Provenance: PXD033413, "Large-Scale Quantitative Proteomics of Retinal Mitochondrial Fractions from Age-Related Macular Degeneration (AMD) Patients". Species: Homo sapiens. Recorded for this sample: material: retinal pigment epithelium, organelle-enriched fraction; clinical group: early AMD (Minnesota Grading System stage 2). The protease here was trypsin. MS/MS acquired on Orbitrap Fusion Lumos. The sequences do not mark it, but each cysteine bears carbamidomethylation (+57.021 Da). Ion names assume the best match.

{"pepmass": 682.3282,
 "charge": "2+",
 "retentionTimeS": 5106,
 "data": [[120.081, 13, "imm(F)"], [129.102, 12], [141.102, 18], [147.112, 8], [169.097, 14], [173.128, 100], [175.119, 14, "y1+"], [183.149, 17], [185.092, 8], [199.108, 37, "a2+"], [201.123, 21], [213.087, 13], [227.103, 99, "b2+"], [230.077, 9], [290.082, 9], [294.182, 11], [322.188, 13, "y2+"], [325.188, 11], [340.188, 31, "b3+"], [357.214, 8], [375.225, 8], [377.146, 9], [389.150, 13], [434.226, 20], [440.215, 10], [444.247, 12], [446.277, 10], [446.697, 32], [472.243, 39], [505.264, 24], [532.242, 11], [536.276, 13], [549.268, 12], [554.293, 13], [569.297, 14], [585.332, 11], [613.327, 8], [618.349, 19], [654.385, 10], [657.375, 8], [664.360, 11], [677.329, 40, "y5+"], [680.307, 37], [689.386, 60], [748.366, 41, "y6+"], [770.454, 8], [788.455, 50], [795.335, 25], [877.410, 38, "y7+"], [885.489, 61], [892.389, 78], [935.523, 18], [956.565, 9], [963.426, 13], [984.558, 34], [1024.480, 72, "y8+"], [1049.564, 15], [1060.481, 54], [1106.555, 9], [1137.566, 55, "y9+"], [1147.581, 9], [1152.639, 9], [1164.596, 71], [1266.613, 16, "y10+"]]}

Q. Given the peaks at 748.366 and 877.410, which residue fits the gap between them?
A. The gap is 129.044, which matches glutamate (E), residue mass 129.043.

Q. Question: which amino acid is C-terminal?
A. Arginine, R.

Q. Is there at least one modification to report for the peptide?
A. Modifications to report: none.

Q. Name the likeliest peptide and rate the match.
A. PEIFEAPEEFR [high, 99%]

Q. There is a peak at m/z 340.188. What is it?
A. The identity of the m/z 340.188 peak is b3+: the first 3 residues (PEI), charge 1+.

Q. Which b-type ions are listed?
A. b2 and b3.